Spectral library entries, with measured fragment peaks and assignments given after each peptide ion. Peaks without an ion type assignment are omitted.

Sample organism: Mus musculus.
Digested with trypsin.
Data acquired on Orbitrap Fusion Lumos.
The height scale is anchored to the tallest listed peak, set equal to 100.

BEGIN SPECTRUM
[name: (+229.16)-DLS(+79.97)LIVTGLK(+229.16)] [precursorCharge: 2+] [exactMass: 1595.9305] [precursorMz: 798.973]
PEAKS
230.170   9 = cleaved tag,
345.197   10 = b1,
376.275   8 = y1,
430.286   3 = a2,
458.281   5 = b2,
489.359   2 = y2,
527.302   9 = b3-H3PO4,
546.380   7 = y3,
640.386   8 = b4-H3PO4,
647.428   10 = y4,
746.497   11 = y5,
749.983   100 = parent-H3PO4++,
753.470   8 = b5-H3PO4,
789.966   1 = parent-H2O++,
823.451   1 = a5,
851.446   2 = b5,
852.538   4 = b6-H3PO4,
859.580   5 = y6,
953.585   2 = b7-H3PO4,
972.664   4 = y7,
1010.606   2 = b8-H3PO4,
1041.685   4 = y8-H3PO4,
1123.690   2 = b9-H3PO4,
1154.769   3 = y9-H3PO4
END SPECTRUM
ID confidence: near certain

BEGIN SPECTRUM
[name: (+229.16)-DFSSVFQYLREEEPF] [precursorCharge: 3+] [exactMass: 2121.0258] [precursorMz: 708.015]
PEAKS
101.071   4 = Imm-Q,
102.055   6 = Imm-E,
120.081   50 = Imm-F,
136.075   12 = Imm-Y,
166.086   6 = y1,
230.170   25 = cleaved tag,
235.107   4 = int(FS),
263.139   100 = y2,
276.134   8 = int(FQ),
345.197   16 = b1,
492.265   4 = b2,
579.297   10 = b3,
638.333   6 = a4,
648.318   18 = b4-H2O,
666.329   36 = b4,
736.890   4 = b10++,
737.398   15 = a5,
747.386   8 = b5-H2O,
765.397   37 = b5,
801.411   5 = b11++,
801.912   9 = b11++ isotope,
806.367   7 = y6,
865.932   30 = b12++,
866.433   50 = b12++ isotope,
912.465   11 = b6,
919.451   7 = y7,
930.452   32 = b13++,
1040.523   12 = b7,
1082.511   13 = y8,
1193.551   3 = y9-NH3,
1210.571   6 = y9,
1211.574   6 = y9 isotope,
1357.638   3 = y10,
1358.647   4 = y10 isotope
END SPECTRUM
ID confidence: near certain

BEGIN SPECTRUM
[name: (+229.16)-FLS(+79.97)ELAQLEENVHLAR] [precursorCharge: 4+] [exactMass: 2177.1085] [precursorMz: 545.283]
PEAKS
101.071   5 = Imm-Q,
102.055   7 = Imm-E,
110.071   9 = Imm-H,
175.118   12 = y1,
200.102   15 = int(AQ),
214.154   7 = int(QL-CO),
215.138   7 = int(EL-CO),
230.170   10 = cleaved tag,
241.081   4 = int(EE-H2O),
242.149   3 = int(QL),
243.133   7 = int(EL),
246.155   15 = y2,
248.653   6 = y4++,
251.150   3 = int(HL),
259.092   4 = int(EE),
298.187   3 = y5++,
313.187   3 = int(LAQ),
355.208   4 = y6++,
359.240   21 = y3,
377.238   13 = b1,
410.724   6 = y7-H2O++,
419.729   8 = y7++,
475.245   12 = y8-H2O++,
479.272   3 = y4-NH3,
484.250   13 = y8++,
490.322   9 = b2,
496.298   43 = y4,
540.792   16 = y9++,
559.343   13 = b3-H3PO4,
595.367   12 = y5,
595.816   17 = y10-H2O++,
596.311   19 = y10-NH3++,
640.340   3 = y11++,
688.386   100 = b4-H3PO4,
709.409   22 = y6,
786.362   9 = b4,
801.470   39 = b5-H3PO4,
820.441   4 = y7-H2O,
838.451   26 = y7,
872.506   14 = b6-H3PO4,
899.445   5 = b5,
949.483   5 = y8-H2O,
950.474   3 = y8-NH3,
967.494   26 = y8,
1000.564   4 = b7-H3PO4,
1080.578   15 = y9
END SPECTRUM
ID confidence: near certain